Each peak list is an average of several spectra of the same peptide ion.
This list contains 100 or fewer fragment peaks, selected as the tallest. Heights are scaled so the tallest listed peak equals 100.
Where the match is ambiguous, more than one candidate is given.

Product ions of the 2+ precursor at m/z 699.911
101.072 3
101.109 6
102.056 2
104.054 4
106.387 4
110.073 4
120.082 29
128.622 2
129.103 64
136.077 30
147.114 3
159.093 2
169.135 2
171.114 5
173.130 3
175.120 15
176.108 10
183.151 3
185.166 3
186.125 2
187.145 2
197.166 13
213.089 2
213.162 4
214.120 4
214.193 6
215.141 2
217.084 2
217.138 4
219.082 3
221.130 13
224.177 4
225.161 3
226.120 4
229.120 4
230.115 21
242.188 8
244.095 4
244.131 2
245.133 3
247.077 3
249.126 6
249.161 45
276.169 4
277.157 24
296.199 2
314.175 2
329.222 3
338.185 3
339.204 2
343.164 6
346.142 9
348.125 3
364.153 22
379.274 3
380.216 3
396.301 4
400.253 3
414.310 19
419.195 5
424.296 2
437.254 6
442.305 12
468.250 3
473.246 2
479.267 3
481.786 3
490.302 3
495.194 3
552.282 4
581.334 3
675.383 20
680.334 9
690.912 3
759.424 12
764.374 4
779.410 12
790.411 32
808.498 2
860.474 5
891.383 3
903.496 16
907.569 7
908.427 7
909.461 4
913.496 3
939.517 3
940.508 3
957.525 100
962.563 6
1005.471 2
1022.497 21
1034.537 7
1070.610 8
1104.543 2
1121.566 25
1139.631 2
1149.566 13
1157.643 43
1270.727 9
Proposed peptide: KISLPTPIMSGVR (confidence 99%)
Calculated monoisotopic mass: 1397.8065 Da | Protein: Ribonucleoside-diphosphate reductase 1 subunit alpha (nrdA, P00452) | Residues: 204-216 | Protein's organism: Escherichia coli | Order taken from the database: P7-V12
Fragment annotation: 175.120 = y(1); 759.424 = y(7); 380.216 = y(7)++; 860.474 = y(8); 957.525 = y(9); 479.267 = y(9)++; 1070.610 = y(10); 1157.643 = y(11); 1270.727 = y(12); 242.188 = b(2); 329.222 = b(3); 442.305 = b(4); 939.517 = y(9)-H2O; 940.508 = y(9)-NH3; 1139.631 = y(11)-H2O; 224.177 = b(2)-H2O; 225.161 = b(2)-NH3; 424.296 = b(4)-H2O; 101.109 = a(1); 214.193 = a(2); 414.310 = a(4); 690.912 = parent-H2O++; 226.120 = internal SGV-H2O; 244.131 = internal SGV; 104.054 = imm. M

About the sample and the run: Sample origin: Escherichia coli. MS/MS fragmentation: HCD.